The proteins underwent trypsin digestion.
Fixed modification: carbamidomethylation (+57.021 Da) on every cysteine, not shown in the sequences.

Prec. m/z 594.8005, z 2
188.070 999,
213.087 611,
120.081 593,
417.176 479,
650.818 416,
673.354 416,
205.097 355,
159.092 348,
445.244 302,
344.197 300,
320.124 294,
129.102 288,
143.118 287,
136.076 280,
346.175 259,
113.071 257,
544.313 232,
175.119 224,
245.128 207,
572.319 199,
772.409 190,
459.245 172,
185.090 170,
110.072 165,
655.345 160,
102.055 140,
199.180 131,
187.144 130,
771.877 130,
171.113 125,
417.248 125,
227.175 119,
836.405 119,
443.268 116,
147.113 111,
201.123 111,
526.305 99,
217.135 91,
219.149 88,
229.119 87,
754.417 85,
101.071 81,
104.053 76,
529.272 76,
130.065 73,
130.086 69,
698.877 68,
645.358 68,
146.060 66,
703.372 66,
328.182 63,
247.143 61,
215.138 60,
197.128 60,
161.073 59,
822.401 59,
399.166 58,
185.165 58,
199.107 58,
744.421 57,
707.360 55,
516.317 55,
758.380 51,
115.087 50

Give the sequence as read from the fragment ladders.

The neutral mass of the precursor (m/z 594.8005, 2+) is 1187.586 Da.

Series: y; read from: C-terminus; start: water plus a proton (19.018):
y1 205.097: +186.079 = W
y2 320.124: +115.027 = D
y3 417.176: +97.052 = P
Remaining mass between the last y ion and MH+: 771.42 = residues not identified by this step

b series read N-terminus first; origin at a proton (1.007):
b2 199.107: +198.100 = a gap consistent with P + T
b3 346.175: +147.068 = F
b4 445.244: +99.069 = V
b5 544.313: +99.069 = V
b6 673.354: +129.041 = E

Across the two ladders, b 673.354 to the complement of y 417.176: 99.07 = V

From these steps alone: [198.100]FVVEVPDW.

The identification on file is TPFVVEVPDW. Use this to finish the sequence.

198.100 Da is TP, whose residues add up to 198.100.
Calculated mass 1187.586 Da; observed 1187.586 Da.

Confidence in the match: firm
Explained peaks: {"205.097": "y1", "320.124": "y2", "417.176": "y3", "199.107": "b2", "346.175": "b3", "445.244": "b4", "544.313": "b5", "673.354": "b6", "399.166": "y3-H2O", "526.305": "b5-H2O", "655.345": "b6-H2O", "754.417": "b7-H2O", "171.113": "a2", "417.248": "a4", "516.317": "a5", "645.358": "a6", "344.197": "PFV internal", "443.268": "PFVV internal", "102.055": "imm E", "120.081": "imm F", "159.092": "imm W"}